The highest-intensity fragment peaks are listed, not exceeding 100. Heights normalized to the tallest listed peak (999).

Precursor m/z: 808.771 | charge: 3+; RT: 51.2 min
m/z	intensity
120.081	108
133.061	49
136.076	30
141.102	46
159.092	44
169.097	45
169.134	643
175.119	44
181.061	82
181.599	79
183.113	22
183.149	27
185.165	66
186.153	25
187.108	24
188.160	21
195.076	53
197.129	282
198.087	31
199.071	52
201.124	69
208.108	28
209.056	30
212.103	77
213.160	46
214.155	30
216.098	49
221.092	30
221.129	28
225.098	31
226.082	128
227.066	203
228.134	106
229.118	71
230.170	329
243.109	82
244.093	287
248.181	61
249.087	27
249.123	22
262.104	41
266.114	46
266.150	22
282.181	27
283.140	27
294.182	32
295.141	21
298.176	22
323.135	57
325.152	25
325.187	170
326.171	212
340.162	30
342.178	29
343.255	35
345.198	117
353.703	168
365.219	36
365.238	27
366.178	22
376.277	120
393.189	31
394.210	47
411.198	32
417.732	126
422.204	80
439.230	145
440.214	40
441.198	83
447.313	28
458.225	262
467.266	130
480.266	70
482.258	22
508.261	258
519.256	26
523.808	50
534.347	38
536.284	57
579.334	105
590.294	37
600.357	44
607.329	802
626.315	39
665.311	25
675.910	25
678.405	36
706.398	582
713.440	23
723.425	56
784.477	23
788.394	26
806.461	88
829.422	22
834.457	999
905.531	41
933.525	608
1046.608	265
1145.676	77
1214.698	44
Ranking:
1) (+229.16)-DYVVQVIVSQPVQNPAPVEN, 99%
Molecular formula: C106[13C]4H175N26[15N]O34
Backbone bonds with an ion: 12 of 19
Protein's organism: Rattus norvegicus
Precursor neutral mass: 2423.291 Da
Order not fixed by the main ion series: S9-N14, P15-A16, P17-V18
Peak identities: 133.061: y1, 262.104: y2, 458.225: y4, 626.315: y6, 345.198: b1, 508.261: b2, 607.329: b3, 706.398: b4, 834.457: b5, 933.525: b6, 1046.608: b7, 1145.676: b8, 244.093: y2-H2O, 440.214: y4-H2O, 441.198: y4-NH3, 1214.698: b9-H2O, 480.266: a2, 579.334: a3, 678.405: a4, 806.461: a5, 905.531: a6, 141.102: internal-PA-CO, 169.097: internal-PA, 169.134: internal-PV-CO, 185.165: internal-VI-CO, 187.108: internal-VS, 197.129: internal-PV, 198.087: internal-SQ-H2O, 201.124: internal-VE-CO, 212.103: internal-NP, 213.160: internal-VI, 216.098: internal-SQ, 228.134: internal-VQ, 229.118: internal-VE, 243.109: internal-QN, 266.150: internal-PAP, 283.140: internal-NPA, 325.187: internal-QPV, 326.171: internal-PVE, 340.162: internal-QNP, 342.178: internal-VQN, 365.219: internal-PAPV, 411.198: internal-QNPA, 439.230: internal-PVQN, 536.284: internal-PVQNP, 136.076: Imm-Y, 230.170: tag ion

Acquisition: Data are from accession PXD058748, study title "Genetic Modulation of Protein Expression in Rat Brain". The specimen is from Rattus norvegicus. Conditions of this sample: material: whole brain. Proteolysis was carried out with trypsin. Mass spectrometer Orbitrap Fusion, fragmentation HCD.